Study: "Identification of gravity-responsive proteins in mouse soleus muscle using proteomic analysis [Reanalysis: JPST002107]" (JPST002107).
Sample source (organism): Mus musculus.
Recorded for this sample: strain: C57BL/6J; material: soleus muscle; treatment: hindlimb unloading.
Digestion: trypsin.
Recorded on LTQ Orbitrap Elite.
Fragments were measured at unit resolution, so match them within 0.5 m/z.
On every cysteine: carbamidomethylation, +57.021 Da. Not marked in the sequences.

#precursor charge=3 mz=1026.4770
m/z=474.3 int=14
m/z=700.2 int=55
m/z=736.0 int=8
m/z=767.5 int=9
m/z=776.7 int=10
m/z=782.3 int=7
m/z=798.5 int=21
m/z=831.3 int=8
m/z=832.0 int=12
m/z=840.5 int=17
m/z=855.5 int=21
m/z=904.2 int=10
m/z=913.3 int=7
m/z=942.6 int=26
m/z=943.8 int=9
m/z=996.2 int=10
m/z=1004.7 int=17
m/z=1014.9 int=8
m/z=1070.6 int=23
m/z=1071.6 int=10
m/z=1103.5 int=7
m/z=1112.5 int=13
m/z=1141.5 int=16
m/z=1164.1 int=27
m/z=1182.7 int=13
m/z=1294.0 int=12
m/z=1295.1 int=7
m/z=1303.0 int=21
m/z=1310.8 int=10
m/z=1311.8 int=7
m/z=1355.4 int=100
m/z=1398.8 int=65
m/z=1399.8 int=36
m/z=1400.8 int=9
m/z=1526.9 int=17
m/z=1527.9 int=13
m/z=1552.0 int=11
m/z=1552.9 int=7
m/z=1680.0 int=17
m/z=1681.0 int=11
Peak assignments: 474.3 -> y4, 798.5 -> y8, 855.5 -> y9 +G, 942.6 -> y10 +S, 1070.6 -> y12 +GA, 1141.5 -> y13 +A, 1398.8 -> y16 +P[+15.9949]GS, 700.2 -> y16^2, 1526.9 -> y18 +GA, 913.3 -> y22^2, 1552.0 -> b18, 776.7 -> b18^2, 1680.0 -> b20 +GA, 1004.7 -> b24^2, 1303.0 -> b32^2, 767.5 -> b18-H2O^2, 1294.0 -> b32-H2O^2, 943.8 -> y10+i, 1071.6 -> y12+i, 1399.8 -> y16+i, 1527.9 -> y18+i, 1552.9 -> b18+i, 1681.0 -> b20+i
First choice: GPSGAP[+15.9949]GP[+15.9949]DGNKGEAGAVGAP[+15.9949]GSAGASGPGGLP[+15.9949]GER (speculative); or GP[+15.9949]SGAP[+15.9949]GPDGNKGEAGAVGAP[+15.9949]GSAGASGPGGLP[+15.9949]GER (speculative)
Measured neutral mass: 3076.409 Da